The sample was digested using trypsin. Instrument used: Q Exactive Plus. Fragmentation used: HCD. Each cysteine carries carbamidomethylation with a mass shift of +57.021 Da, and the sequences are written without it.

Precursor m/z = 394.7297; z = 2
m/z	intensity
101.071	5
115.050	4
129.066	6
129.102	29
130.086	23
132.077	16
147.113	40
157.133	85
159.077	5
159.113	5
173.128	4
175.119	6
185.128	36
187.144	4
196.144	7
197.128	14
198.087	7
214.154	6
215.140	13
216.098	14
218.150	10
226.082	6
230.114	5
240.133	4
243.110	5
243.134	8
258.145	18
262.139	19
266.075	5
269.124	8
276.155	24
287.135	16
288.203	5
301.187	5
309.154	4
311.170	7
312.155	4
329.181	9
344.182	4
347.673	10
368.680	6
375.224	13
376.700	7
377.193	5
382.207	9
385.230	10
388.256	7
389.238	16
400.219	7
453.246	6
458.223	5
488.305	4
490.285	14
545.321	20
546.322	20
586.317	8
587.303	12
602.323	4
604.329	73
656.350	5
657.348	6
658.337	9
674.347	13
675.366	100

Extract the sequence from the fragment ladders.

The precursor sits at m/z 394.7297 with charge 2+, so the neutral mass is 787.445 Da.

y series from the C-terminal end, starting value H2O + H+ (19.018):
y1 147.113: +128.095 = K
y2 276.155: +129.042 = E
y3 389.238: +113.083 = L/I
y4 490.285: +101.047 = T
y5 604.329: +114.044 = N
y6 675.366: +71.037 = A
From: last y ion; to: whole peptide (MH+); difference: 113.09 = L/I

b series, read from the N-terminus, beginning at a proton (1.007):
b2 185.128: +184.121 = a gap (could be A + L/I, in either order)
b4 400.219: +215.091 = a gap (could be N + T, or Q + S, in either order)
Interval from the last b ion to the full peptide (MH+ less H2O): 370.22 = a stretch that the mass alone does not identify

The peptide in the match is LANTLEK, at 787.444 Da by calculation. These steps cannot tell L from I.

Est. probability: 0.99
Fragment ions: y1 = 147.113; y2 = 276.155; y3 = 389.238; y4 = 490.285; y5 = 604.329; y6 = 675.366; b2 = 185.128; b4 = 400.219; y1-18 = 129.102; y1-17 = 130.086; y2-18 = 258.145; y5-18 = 586.317; y5-17 = 587.303; y6-17 = 658.337; y6-18^2+ = 329.181; b4-18 = 382.207; a2 = 157.133; internal TL-28 = 187.144; internal TL-18 = 197.128; internal NT-18 = 198.087; internal TL = 215.140; internal NT = 216.098; internal LE = 243.134; internal ANT-18 = 269.124; internal ANT = 287.135; internal TLE = 344.182; internal NTLE = 458.223